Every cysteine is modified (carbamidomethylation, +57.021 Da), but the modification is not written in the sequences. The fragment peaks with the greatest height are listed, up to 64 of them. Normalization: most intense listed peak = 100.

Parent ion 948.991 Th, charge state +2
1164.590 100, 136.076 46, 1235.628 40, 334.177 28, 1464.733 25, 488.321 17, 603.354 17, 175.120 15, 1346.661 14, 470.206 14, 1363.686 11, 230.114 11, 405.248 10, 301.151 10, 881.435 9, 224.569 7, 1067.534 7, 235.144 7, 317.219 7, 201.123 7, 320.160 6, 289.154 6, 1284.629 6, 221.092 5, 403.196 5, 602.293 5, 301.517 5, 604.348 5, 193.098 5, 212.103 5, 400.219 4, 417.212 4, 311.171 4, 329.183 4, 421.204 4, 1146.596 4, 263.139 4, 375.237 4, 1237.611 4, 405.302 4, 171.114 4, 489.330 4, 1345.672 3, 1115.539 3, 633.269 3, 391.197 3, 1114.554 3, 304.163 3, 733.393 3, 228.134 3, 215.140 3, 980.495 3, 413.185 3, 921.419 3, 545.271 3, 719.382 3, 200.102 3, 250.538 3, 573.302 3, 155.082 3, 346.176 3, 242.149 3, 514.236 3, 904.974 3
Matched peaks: {"y1 +R": 175.120, "y3 +TV": 375.237, "y4 +L": 488.321, "y5 +D": 603.354, "y7 +YD": 881.435, "y8 +V": 980.495, "y9 +S": 1067.534, "y10 +P": 1164.590, "y11 +A": 1235.628, "y12 +Q": 1363.686, "y13 +T": 1464.733, "b2 +IG": 171.114, "b3 +Y": 334.177, "b7": 733.393, "y10-H2O": 1146.596, "y12-H2O": 1345.672, "y12-NH3": 1346.661, "internal-GY-CO": 193.098, "internal-QA": 200.102, "internal-VT": 201.123, "internal-TQ-H2O": 212.103, "internal-LT": 215.140, "internal-GY": 221.092, "internal-TQ": 230.114, "internal-YV-CO": 235.144, "internal-YV": 263.139, "internal-TQA": 301.151, "internal-VTQ-H2O": 311.171, "internal-GYV": 320.160, "internal-VTQ": 329.183, "internal-VTQA": 400.219, "Imm-Y": 136.076}
First choice: IGYVTQAPSVYDDLTVR
ID confidence: firm
Chemical formula: C85H133N21O28; Cleavages seen: 13 of 16; From protein: ABC transporter ATP-binding protein (OGH68_20690, A0ABY6I9L9); Precursor neutral mass: 1895.967 Da; Residues whose order the peaks leave open: I1-G2, Y11-D12, T15-V16

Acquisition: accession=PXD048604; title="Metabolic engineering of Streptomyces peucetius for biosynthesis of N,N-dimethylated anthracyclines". The sample was obtained from Streptomyces peucetius subsp. caesius. Proteins were digested with trypsin. The spectra come from Q Exactive HF, and fragmentation was by HCD.